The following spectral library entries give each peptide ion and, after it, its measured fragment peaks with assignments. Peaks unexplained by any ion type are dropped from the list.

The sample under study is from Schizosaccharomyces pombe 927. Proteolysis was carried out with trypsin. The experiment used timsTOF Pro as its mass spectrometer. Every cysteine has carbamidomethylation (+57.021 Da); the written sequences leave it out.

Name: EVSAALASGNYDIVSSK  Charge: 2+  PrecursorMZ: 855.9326
201.124 = 7 = a2, 298.140 = 30 = b3-H2O, 321.176 = 21 = y3, 369.173 = 34 = b4-H2O, 420.243 = 8 = y4, 430.232 = 9 = a5, 440.213 = 40 = b5-H2O, 458.225 = 19 = b5
533.330 = 25 = y5, 543.312 = 18 = a6, 553.298 = 21 = b6-H2O, 571.303 = 29 = b6, 624.340 = 25 = b7-H2O, 627.322 = 7 = y12^2, 648.361 = 13 = y6, 662.837 = 7 = y13^2
711.365 = 13 = b8-H2O, 729.392 = 9 = b8, 925.459 = 12 = y8, 982.487 = 40 = y9, 1069.519 = 75 = y10, 1140.559 = 100 = y11
Match probability: 99%

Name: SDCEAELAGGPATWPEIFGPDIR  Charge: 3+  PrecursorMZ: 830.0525
227.104 = 3 = int PE, 288.201 = 9 = y2, 340.187 = 3 = int PEI, 361.118 = 3 = int CEA, 363.099 = 4 = b3, 474.129 = 2 = b4-H2O, 490.162 = 3 = int CEAE, 492.140 = 8 = b4
500.283 = 11 = y4, 526.268 = 3 = int WPEI, 540.278 = 3 = y5-NH3, 545.174 = 3 = b5-H2O, 557.303 = 34 = y5, 563.177 = 10 = b5, 615.317 = 5 = y10^2, 664.225 = 5 = a6
674.205 = 3 = b6-H2O, 692.222 = 16 = b6, 704.371 = 24 = y6, 749.894 = 4 = y13^2, 787.298 = 5 = b7-H2O, 805.302 = 13 = b7, 817.456 = 15 = y7, 858.321 = 2 = b8-H2O
876.345 = 15 = b8, 933.374 = 5 = b9, 946.498 = 13 = y8, 972.356 = 3 = b10-H2O, 990.392 = 4 = b10, 1043.552 = 100 = y9, 1211.619 = 3 = y10-H2O, 1683.862 = 5 = y16
Match probability: 99%